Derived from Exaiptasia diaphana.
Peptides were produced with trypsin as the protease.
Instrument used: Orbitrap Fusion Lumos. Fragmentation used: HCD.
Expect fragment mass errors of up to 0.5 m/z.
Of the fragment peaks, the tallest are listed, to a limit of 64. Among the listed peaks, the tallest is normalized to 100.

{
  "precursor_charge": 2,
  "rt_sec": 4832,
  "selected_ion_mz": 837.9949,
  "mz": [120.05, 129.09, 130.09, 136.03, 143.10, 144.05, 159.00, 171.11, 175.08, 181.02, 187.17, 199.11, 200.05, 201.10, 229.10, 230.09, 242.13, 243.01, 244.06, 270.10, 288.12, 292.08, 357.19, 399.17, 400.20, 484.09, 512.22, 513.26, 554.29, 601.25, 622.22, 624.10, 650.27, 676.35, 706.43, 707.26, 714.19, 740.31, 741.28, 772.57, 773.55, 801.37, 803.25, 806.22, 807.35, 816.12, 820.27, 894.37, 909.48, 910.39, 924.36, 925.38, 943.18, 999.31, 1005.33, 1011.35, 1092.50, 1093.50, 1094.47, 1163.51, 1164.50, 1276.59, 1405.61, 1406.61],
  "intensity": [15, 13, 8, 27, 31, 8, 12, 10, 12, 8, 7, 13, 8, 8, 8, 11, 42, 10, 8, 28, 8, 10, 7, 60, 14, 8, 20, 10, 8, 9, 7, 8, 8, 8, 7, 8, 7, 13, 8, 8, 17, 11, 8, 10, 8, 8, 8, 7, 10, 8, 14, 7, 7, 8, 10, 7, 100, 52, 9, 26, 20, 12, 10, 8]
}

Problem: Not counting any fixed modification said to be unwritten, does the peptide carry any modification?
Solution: Yes, specifically carbamidomethylation on the N-terminus.

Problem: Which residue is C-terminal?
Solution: Arginine, R.

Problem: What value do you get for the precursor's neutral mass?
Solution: 1673.975 Da, found by subtracting 1.00728 from the m/z and multiplying the difference by 2.

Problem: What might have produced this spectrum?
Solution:
1. (+57.02)-IVEIAPAPLISPELR, 0.90

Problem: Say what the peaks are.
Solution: 143.10: a(1), 171.11: b(1), 175.08: y(1), 242.13: a(2), 270.10: b(2), 288.12: y(2), 399.17: b(3), 400.20: b(3) iso1, 484.09: a(4), 512.22: b(4), 601.25: y(5), 714.19: y(6), 820.27: a(8), 924.36: y(8), 925.38: y(8) iso1, 1092.50: y(10), 1093.50: y(10) iso1, 1163.51: y(11), 1164.50: y(11) iso1, 1276.59: y(12), 1405.61: y(13), 1406.61: y(13) iso1

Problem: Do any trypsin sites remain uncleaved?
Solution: Missed sites: 0.

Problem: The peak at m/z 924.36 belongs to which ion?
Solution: The peak at m/z 924.36 is the ion y(8), which here means the last 8 residues (PLISPELR), charge 1+.

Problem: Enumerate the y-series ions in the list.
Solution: y1, y2, y5, y6, y8, y10, y11, y12 and y13.

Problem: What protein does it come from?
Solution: Pyruvate carboxylase (A0A913X010), residues 286 to 300.